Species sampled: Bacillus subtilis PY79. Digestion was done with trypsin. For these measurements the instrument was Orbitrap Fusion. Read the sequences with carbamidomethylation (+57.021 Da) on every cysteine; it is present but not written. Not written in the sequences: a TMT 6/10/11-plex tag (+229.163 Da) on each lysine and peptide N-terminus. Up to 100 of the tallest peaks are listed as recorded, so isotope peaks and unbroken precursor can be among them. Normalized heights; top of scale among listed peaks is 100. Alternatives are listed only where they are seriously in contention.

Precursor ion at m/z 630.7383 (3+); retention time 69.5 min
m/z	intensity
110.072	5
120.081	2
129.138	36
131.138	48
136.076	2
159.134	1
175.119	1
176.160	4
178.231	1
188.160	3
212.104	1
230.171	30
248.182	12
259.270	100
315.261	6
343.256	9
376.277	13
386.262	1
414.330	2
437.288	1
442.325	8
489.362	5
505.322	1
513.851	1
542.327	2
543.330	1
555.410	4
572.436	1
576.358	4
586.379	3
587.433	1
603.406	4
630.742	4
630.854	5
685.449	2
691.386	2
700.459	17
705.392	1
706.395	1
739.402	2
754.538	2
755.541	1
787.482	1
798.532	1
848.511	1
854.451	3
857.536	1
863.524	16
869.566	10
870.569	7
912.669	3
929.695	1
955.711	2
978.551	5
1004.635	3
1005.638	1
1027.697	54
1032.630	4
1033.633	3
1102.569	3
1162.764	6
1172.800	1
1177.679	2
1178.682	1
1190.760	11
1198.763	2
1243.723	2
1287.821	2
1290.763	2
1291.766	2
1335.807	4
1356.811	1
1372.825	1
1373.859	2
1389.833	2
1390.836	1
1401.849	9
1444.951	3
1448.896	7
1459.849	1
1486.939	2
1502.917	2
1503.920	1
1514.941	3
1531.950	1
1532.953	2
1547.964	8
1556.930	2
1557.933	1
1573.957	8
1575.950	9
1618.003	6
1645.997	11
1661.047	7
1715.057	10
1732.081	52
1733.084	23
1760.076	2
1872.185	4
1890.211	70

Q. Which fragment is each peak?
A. 129.138 is tag reporter, 131.138 is tag reporter, 136.076 is imm. Y, 230.171 is intact tag, 315.261 is a1+, 343.256 is b1+, 376.277 is y1+, 414.330 is a2+, 442.325 is b2+, 489.362 is y2+, 555.410 is b3+, 586.379 is y3-NH3+, 603.406 is y3+, 630.742 is p+++, 685.449 is int. VLKD, 700.459 is y4+, 863.524 is y5+, 912.669 is b4+, 978.551 is y6+, 1027.697 is b5+, 1162.764 is a6+, 1190.760 is b6+, 1287.821 is b7+, 1335.807 is y7+, 1373.859 is a8+, 1401.849 is b8+, 1448.896 is y8+, 1486.939 is a9+, 1514.941 is b9+, 1547.964 is y9+, 1890.211 is p+

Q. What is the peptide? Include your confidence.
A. LVLKDYPNLK
ID confidence: 99%

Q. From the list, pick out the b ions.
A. b1, b2, b3, b4, b5, b6, b7, b8 and b9.

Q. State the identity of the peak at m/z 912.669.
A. Assignment for m/z 912.669: b4+, i.e. the first 4 residues (LVLK), charge 1+.